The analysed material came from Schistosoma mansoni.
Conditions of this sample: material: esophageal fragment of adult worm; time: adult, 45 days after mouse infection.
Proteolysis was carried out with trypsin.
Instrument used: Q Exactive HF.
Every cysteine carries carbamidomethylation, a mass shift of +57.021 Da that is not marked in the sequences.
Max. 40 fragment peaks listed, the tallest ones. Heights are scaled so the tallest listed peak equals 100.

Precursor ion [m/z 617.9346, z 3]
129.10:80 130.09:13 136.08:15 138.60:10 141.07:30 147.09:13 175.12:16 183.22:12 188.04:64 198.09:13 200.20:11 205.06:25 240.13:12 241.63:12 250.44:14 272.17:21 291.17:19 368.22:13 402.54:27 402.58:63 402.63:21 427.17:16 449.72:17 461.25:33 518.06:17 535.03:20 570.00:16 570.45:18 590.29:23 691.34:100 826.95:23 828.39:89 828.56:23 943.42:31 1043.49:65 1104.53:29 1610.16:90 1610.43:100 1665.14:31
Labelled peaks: y_1 +R = 175.12; y_4 +SQA = 461.25; y_5 +E = 590.29; y_6 +T = 691.34; y_7 +H = 828.39; y_9 +SQ = 1043.49; b_2 +GM[Oxidation] = 205.06; b_2-CH4SO = 141.07; b_3-CH4SO = 198.09
Interpretation: GM[Oxidation]GSLEAM[Oxidation]SQHTESQAR
How sure: highly likely, 90%
Modifications: oxidation on M2 and oxidation on M8 | Molecular formula: C71H118N24O30S2 | Intensity explained: 32% | Protein: Inosine-5'-monophosphate dehydrogenase (G4V9I5)